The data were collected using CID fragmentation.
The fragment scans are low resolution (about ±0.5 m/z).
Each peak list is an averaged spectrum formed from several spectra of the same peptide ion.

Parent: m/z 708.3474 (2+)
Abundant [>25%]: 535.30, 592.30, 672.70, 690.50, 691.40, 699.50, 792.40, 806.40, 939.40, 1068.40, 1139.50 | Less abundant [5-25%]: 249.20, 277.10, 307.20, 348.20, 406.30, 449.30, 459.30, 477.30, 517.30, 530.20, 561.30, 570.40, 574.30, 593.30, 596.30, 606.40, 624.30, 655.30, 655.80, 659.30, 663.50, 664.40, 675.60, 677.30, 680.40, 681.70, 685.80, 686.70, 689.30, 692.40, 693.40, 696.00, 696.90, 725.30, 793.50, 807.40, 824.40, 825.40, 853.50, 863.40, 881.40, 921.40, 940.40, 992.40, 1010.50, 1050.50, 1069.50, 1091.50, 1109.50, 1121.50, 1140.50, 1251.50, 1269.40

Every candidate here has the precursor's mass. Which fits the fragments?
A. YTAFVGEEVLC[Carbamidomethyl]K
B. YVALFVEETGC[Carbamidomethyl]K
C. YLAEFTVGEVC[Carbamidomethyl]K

The answer is C, YLAEFTVGEVC[Carbamidomethyl]K. Count of matched b and y ions: 3 for A, 4 for B and 20 for C.

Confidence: almost certain, 99%
Peaks accounted for: y5 = 592.30 | y10 = 1139.50 | y8 = 939.40 | y7 = 792.40 | y6 = 691.40 | p-H2O^2+ = 699.50 | y4 = 535.30 | y9 = 1068.40 | b7-H2O = 806.40 | b7 = 824.40 | y10 iso1 = 1140.50 | b8-H2O = 863.40 | a2 = 249.20 | y3 = 406.30 | b2 = 277.10 | b8 = 881.40 | b5 = 624.30 | b4 = 477.30 | y8 iso1 = 940.40 | y2 = 307.20 | b9-H2O = 992.40 | b3 = 348.20 | y10-H2O^2+ = 561.30 | b9 = 1010.50 | b10-H2O = 1091.50 | y5 iso1 = 593.30 | y7 iso1 = 793.50 | b10 = 1109.50 | y6 iso1 = 692.40 | b11-H2O = 1251.50 | y9 iso1 = 1069.50 | y10^2+ = 570.40 | a8 = 853.50 | y8-H2O = 921.40 | y10-H2O = 1121.50 | a5 = 596.30 | b6 = 725.30 | y4-H2O = 517.30 | y9-H2O = 1050.50 | b7 iso1 = 825.40 | b5-H2O = 606.40 | y5-H2O = 574.30 | a4 = 449.30 | b4-H2O = 459.30